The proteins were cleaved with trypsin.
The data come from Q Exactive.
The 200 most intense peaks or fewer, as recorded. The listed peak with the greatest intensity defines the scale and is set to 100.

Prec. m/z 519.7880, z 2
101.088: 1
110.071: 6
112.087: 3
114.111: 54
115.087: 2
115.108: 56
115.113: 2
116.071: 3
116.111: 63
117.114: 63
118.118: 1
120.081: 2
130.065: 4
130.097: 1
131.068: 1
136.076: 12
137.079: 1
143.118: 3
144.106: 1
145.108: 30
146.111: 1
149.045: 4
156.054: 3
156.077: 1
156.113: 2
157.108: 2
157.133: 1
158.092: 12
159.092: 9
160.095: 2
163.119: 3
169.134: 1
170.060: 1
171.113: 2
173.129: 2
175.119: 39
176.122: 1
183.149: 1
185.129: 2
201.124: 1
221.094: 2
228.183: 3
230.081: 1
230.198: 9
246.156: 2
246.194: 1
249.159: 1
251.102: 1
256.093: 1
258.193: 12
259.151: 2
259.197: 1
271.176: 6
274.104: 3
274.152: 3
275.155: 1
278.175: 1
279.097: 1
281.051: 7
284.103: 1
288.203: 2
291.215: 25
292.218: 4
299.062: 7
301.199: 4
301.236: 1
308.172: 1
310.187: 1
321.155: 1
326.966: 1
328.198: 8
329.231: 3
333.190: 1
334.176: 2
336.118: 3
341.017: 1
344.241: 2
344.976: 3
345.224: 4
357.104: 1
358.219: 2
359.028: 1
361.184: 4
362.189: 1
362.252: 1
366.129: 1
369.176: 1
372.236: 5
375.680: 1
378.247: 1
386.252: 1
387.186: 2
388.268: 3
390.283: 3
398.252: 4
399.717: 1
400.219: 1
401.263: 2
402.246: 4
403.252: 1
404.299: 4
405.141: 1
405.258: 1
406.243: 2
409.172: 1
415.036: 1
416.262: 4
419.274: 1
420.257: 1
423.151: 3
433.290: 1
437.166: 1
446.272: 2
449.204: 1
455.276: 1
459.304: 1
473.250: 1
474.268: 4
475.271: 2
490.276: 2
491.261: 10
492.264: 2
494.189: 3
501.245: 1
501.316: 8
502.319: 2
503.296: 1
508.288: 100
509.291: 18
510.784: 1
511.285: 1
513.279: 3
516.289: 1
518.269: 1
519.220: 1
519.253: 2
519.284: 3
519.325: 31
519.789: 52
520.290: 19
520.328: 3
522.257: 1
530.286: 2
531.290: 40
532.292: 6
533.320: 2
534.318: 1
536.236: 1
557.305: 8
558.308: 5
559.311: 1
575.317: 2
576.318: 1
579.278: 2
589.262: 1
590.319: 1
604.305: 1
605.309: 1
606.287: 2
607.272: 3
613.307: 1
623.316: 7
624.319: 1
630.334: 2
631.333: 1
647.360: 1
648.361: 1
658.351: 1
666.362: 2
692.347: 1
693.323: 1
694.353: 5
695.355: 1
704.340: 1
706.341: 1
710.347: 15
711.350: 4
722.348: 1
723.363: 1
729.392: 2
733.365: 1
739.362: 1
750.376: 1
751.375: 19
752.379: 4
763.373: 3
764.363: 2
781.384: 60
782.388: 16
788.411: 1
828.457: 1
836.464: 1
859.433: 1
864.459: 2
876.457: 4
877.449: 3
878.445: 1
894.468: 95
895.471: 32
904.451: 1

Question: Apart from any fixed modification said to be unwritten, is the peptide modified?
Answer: Yep: an iTRAQ 4-plex tag on the N-terminus.

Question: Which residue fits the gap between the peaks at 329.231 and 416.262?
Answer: Here the gap is 87.031, a match for serine (S) with its residue mass of 87.032.

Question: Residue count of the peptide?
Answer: It has 8 residues.

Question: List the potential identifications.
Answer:
1. [iTRAQ4plex]-LASDYGLR 99%

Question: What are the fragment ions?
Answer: 175.119 y1, 288.203 y2, 345.224 y3, 508.288 y4, 623.316 y5, 710.347 y6, 781.384 y7, 258.193 b1, 329.231 b2, 416.262 b3, 531.290 b4, 694.353 b5, 751.375 b6, 864.459 b7, 157.108 y1-H2O, 158.092 y1-NH3, 271.176 y2-NH3, 328.198 y3-NH3, 490.276 y4-H2O, 491.261 y4-NH3, 606.287 y5-NH3, 693.323 y6-NH3, 763.373 y7-H2O, 764.363 y7-NH3, 398.252 b3-H2O, 513.279 b4-H2O, 733.365 b6-H2O, 230.198 a1, 301.236 a2, 388.268 a3, 503.296 a4, 666.362 a5, 836.464 a7, 510.784 p-H2O^2+, 519.789 p^2+, 143.118 int. GL-CO, 171.113 int. GL, 221.094 int. YG, 251.102 int. DY-CO, 256.093 int. ASD-H2O, 274.104 int. ASD, 279.097 int. DY, 334.176 int. YGL, 336.118 int. DYG, 366.129 int. SDY, 423.151 int. SDYG, 437.166 int. ASDY, 449.204 int. DYGL, 112.087 immonium R-NH3, 136.076 immonium Y, 145.108 cleaved tag, 114.111 tag reporter, 115.108 tag reporter, 115.113 tag reporter, 116.111 tag reporter, 117.114 tag reporter, 118.118 tag reporter isotope, 137.079 immonium Y isotope, 146.111 cleaved tag isotope, 176.122 y1 isotope, 259.197 b1 isotope, 492.264 y4-NH3 isotope, 509.291 y4 isotope, 511.285 p-H2O^2+ isotope, 520.290 p^2+ isotope, 532.292 b4 isotope, 624.319 y5 isotope, 695.355 b5 isotope, 711.350 y6 isotope, 752.379 b6 isotope, 782.388 y7 isotope

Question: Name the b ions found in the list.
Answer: b1, b2, b3, b4, b5, b6 and b7.

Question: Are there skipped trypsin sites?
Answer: No, none.

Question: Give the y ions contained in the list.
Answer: y1, y2, y3, y4, y5, y6 and y7.